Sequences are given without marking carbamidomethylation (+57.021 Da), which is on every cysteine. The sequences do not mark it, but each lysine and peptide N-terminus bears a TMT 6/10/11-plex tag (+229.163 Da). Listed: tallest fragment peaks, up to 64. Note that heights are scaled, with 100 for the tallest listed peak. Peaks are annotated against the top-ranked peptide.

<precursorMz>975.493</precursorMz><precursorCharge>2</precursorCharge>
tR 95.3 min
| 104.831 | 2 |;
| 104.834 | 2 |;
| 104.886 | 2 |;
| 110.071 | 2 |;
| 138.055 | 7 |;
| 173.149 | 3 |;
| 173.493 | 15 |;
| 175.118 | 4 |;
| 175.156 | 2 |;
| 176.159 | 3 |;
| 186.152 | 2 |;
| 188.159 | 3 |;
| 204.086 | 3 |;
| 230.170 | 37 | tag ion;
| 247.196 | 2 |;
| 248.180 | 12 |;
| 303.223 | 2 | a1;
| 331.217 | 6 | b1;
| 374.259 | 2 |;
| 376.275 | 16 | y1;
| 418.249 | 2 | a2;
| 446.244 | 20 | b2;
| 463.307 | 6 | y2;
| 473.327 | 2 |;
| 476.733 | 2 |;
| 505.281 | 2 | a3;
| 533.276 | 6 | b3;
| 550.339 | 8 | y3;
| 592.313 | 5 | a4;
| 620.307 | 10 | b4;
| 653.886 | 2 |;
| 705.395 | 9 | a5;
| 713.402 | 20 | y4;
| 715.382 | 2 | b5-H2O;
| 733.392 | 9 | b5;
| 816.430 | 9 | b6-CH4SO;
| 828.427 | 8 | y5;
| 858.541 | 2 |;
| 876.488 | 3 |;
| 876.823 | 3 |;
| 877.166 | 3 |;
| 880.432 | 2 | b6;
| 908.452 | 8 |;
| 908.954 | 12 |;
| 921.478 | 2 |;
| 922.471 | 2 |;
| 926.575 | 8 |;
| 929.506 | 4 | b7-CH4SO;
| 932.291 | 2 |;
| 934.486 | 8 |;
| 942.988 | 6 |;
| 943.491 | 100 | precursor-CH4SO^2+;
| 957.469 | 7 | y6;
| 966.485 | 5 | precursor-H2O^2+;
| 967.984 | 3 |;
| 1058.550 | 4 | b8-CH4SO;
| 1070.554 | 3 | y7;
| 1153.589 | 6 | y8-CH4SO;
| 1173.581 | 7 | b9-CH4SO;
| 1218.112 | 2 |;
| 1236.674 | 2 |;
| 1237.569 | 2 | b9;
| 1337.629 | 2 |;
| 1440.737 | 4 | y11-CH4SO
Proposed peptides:
#1 TDSSLM(ox)LEDYSSK, probability 99%
Mods: oxidation on M6; Molecular formula: C77[13C]8H138N16[15N]2O31S; Calculated monoisotopic mass: 1948.9705 Da; Intensity explained: 70%; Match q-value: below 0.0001; Precursor neutral mass: 1948.971 Da; Stretches of unproven order: none

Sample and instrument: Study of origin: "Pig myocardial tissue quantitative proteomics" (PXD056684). The sample was prepared from Sus scrofa domesticus. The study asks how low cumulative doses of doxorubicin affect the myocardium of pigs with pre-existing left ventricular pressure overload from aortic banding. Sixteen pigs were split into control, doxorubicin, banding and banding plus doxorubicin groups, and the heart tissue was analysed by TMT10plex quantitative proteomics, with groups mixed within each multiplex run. Conditions of this sample: strain: Large White; material: myocardial tissue. Protein cleavage by trypsin. Which instrument and fragmentation? Orbitrap Fusion and HCD.